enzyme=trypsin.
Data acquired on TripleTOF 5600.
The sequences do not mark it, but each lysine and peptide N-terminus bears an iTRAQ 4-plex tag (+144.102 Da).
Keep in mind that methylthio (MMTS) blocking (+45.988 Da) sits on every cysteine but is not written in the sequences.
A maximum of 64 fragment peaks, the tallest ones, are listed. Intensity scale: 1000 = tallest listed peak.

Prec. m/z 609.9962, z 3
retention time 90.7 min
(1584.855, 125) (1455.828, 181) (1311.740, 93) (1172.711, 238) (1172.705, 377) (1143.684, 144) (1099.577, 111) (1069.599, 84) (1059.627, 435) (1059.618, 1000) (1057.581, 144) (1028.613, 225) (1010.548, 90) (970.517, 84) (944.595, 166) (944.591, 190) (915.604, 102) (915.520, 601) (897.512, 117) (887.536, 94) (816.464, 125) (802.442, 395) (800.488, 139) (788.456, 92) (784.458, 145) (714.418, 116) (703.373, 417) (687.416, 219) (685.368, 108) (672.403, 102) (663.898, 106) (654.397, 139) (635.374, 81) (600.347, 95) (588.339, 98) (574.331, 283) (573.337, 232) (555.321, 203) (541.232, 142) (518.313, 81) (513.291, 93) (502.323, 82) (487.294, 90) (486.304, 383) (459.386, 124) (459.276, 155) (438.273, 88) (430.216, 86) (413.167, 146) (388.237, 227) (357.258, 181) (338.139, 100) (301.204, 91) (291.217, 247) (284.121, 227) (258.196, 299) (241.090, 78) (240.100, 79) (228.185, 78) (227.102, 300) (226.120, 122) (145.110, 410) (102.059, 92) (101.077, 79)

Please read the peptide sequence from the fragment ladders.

From precursor m/z 609.9962 and charge 3+, the neutral mass comes to 1826.967 Da.

Reading the b ions from the N-terminus, with a proton (1.007) as the start:
b1 258.196: +257.189 = L/I with the terminal +144.10
b2 357.258: +99.062 = V
b3 486.304: +129.046 = E
b4 573.337: +87.033 = S
b5 672.403: +99.066 = V
b6 944.595: +272.192 = K(+144.10)
b7 1059.627: +115.032 = D
b8 1172.711: +113.084 = L/I
b? 1455.828: +283.117 = tentatively P + W, order unknown
b? 1584.855: +129.027 = E
Beyond the last b ion, up to the whole peptide (MH+, less water): 225.11 = tentatively P + Q, order unknown

Combined: LVESVKDL(283.117 Da)E(225.11 Da). These steps give only the mass of each gap. Each L may be isoleucine.

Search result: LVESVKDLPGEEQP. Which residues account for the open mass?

The gap of 283.117 is PGE, calculated 283.117.
The gap of 225.11 is QP, calculated 225.111.
The whole peptide comes to 1826.987 Da, against 1826.967 measured.

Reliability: 99%
Fragment annotation: tag ion = 145.11, y2-H2O+ = 226.12, y2-NH3+ = 227.10, b1+ = 258.20, internal-PGE = 284.12, b2+ = 357.26, internal-PGEE = 413.17, b3+ = 486.30, y5-H2O+ = 541.23, b4-H2O+ = 555.32, b4+ = 573.34, internal-SVKD = 574.33, b9++ = 635.37, b5-H2O+ = 654.40, b10++ = 663.90, b5+ = 672.40, b6+ = 944.60, b7+ = 1059.63, b8+ = 1172.71, b11+ = 1455.83, b12+ = 1584.86